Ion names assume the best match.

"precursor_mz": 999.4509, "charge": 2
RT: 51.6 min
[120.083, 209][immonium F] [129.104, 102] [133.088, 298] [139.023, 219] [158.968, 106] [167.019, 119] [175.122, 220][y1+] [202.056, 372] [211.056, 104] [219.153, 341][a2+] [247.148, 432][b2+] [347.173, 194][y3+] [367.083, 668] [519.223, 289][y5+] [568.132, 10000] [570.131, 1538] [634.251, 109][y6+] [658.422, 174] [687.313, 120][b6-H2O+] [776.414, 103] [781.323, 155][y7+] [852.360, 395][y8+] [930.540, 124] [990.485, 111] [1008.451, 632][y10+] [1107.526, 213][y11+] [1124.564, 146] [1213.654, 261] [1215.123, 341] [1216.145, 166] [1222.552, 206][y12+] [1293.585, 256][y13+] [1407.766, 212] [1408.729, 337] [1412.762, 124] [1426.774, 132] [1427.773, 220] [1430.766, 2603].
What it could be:
1. FVVDN(deam)EADVGVAFDGDGDR - probable
2. FVVDNEADVGVAFDGDGDR via the M+1 peak - unlikely
PTMs: deamidation on N5 | Formula: C85H124N22O34 | Precursor mass error: +11.1 ppm | Matched intensity: 17% | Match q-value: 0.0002 | Organism: Brochothrix thermosphacta | Residues whose order the peaks leave open: F1-V2, V3-E6, G10-V11, G15-D16, G17-D18

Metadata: Sample details: material: bacterial cells; medium: meat simulation medium; time: exponential growth phase. Proteins were cut into peptides with trypsin. The instrument in this experiment was Q Exactive HF-X; ions were fragmented by HCD.